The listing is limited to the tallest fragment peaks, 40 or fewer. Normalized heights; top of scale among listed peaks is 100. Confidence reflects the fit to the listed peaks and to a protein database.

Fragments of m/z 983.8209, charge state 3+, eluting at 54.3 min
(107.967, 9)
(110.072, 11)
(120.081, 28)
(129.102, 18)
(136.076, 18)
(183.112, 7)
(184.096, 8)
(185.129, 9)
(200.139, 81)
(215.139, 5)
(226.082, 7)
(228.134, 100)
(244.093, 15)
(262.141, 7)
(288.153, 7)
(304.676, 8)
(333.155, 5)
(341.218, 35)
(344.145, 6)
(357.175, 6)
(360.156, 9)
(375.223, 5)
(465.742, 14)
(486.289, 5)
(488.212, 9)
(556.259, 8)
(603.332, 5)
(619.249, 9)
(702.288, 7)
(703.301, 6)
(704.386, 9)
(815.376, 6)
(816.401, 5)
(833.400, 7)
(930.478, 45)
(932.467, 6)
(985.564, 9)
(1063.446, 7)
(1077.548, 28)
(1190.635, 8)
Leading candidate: NIIPFDQMTIDDLNEIFPETK[Succinyl]LDK
Certainty: 0.90
Precursor error: +1.5 ppm; Explained intensity: 75%; Observed mass: 2948.441 Da
Annotation: b2 = 228.134, a2 = 200.139, y7 = 930.478, b3 = 341.218, imm. F = 120.081, y8 = 1077.548, y1-H2O = 129.102, int(DQ) = 244.093, y7^2 = 465.742, int(PFD) = 360.156, int(PFDQ) = 488.212, y5 = 704.386, int(PETK[Succinyl]) = 556.259, y9 = 1190.635, y2 = 262.141, int(LNE) = 357.175, int(IDD) = 344.145, y3 = 375.223, int(TI) = 215.139, y6-NH3 = 816.401, y4 = 603.332

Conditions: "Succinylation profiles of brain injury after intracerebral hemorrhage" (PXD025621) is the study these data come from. The sample analysed here came from Mus musculus. Conditions of this sample: strain: C57BL/6; material: brain tissue; treatment: sham (saline injection); time: 3 days after surgery; extract: succinyllysine-enriched peptides. Proteins were cut into peptides with trypsin. How were the spectra acquired? On Q Exactive HF, using HCD.